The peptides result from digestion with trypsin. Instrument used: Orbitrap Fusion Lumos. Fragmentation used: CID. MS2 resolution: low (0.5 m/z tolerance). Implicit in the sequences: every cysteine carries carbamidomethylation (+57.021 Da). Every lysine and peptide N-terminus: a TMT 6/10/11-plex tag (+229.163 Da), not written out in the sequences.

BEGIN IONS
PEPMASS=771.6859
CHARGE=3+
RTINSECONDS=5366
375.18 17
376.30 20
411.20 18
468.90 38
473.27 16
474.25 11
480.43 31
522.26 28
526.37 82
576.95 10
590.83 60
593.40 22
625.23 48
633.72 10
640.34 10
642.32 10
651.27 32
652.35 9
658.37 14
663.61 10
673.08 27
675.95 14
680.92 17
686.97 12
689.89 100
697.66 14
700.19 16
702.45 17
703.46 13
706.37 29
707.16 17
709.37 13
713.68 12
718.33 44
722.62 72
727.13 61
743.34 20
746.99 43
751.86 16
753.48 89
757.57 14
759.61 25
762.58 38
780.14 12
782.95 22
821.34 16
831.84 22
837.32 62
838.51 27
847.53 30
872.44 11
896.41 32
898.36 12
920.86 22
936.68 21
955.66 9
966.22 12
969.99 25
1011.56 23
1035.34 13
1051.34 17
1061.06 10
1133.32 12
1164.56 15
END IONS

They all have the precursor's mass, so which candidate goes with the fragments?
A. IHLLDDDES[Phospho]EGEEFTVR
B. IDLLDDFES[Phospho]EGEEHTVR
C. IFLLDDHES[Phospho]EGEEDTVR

IHLLDDDES[Phospho]EGEEFTVR, labeled A. In terms of matched b and y ions, the counts are 21 for A, 4 for B and 6 for C.

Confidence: 99%
Peak identities:
375.18,y3
411.20,b5^2
468.90,b6^2
522.26,y4
526.37,b7^2
590.83,b8^2
593.40,b3
625.23,b9-H3PO4^2
640.34,y11-H3PO4^2
651.27,y5
652.35,y5 M+1
706.37,b4
718.33,b11-H3PO4^2
746.99,y12^2
782.95,b12-H3PO4^2
831.84,b12^2
837.32,y7
838.51,y7 M+1
847.53,b13-H3PO4^2
896.41,b13^2
920.86,b14-H3PO4^2
969.99,b14^2
1011.56,b15-H2O^2
1061.06,b16-H2O^2
1133.32,y9